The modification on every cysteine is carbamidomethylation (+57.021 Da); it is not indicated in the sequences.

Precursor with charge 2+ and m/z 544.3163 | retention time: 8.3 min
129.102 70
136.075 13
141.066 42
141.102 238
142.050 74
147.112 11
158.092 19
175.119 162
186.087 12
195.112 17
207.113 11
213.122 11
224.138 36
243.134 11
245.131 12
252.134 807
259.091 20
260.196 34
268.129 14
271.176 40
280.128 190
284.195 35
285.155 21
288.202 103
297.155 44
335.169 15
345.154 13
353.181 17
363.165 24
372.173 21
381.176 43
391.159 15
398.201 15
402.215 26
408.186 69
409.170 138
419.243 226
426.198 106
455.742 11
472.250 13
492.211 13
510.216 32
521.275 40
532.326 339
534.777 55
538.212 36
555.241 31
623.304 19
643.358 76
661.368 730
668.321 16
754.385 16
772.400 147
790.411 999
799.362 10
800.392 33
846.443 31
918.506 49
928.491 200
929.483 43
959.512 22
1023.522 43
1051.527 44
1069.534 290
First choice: KLFNIPAER [good]
Mods: none
Calculated monoisotopic mass: 1086.6186 Da
Precursor error: -0.5 ppm
Explained intensity: 4%
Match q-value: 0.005
Stretches of unproven order: F3-I5, P6-E8
Marked peaks:
175.12  y1
846.44  y7
959.51  y8
158.09  y1-NH3
472.25  y4

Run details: The sample was digested using trypsin. Instrument of acquisition: Orbitrap Fusion Lumos.